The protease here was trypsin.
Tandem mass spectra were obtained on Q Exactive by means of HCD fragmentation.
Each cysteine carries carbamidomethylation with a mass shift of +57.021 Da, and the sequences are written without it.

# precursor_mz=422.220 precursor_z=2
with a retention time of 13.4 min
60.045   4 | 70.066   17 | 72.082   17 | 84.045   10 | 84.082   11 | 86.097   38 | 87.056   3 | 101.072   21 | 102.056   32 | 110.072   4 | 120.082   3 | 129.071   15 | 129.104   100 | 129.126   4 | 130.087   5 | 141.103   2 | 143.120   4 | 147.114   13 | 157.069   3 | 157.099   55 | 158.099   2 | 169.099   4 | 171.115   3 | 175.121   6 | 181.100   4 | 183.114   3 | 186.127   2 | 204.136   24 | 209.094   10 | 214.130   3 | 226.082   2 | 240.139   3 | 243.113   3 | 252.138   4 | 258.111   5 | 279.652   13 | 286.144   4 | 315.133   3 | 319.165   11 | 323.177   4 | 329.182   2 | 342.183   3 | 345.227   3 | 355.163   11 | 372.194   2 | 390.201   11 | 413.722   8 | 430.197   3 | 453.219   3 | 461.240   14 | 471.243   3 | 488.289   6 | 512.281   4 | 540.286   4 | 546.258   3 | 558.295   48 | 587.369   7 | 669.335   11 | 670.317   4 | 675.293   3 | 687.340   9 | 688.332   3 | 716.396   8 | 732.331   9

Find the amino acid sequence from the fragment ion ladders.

A neutral mass of 842.425 Da follows from the precursor at m/z 422.220 with charge 2+.

Starting from water plus a proton (19.018), the y series reads from the C-terminus:
y1 147.114: +128.096 = K
y2 204.136: +57.022 = G
y3 319.165: +115.029 = D
y4 390.201: +71.036 = A
y5 461.240: +71.039 = A
y6 558.295: +97.055 = P
y7 687.340: +129.045 = E
Gap between the last y ion and the whole peptide (MH+): 156.09 = a mass that would fit R, or G + V

The b series is read from the N-terminus and starts from a proton (1.007):
b? 157.099: +156.092 = a mass that would fit R, or G + V
b? 286.144: +129.045 = E

From these steps alone: <156.092>EPAADGK.

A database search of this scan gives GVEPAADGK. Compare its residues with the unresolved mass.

Gap 156.092 -> GV (156.090)
Total: 842.413 Da calculated, 842.425 Da from the precursor.

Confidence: high, 99%
Labelled peaks: {"imm. P": 70.07, "imm. V": 72.08, "imm. E-H2O": 84.05, "imm. K-NH3": 84.08, "imm. E": 102.06, "a2": 129.10, "y1-NH3": 130.09, "internal PA-CO": 141.10, "y1": 147.11, "b2": 157.10, "internal PA": 169.10, "y2-H2O": 186.13, "y2": 204.14, "internal PAA": 240.14, "internal AAD": 258.11, "y6 2+": 279.65, "b3": 286.14, "internal AADG": 315.13, "y3": 319.17, "internal PAAD": 355.16, "y4-H2O": 372.19, "y4": 390.20, "y5": 461.24, "y6-H2O": 540.29, "y6": 558.30, "y7-H2O": 669.34, "y7-NH3": 670.32, "y7": 687.34}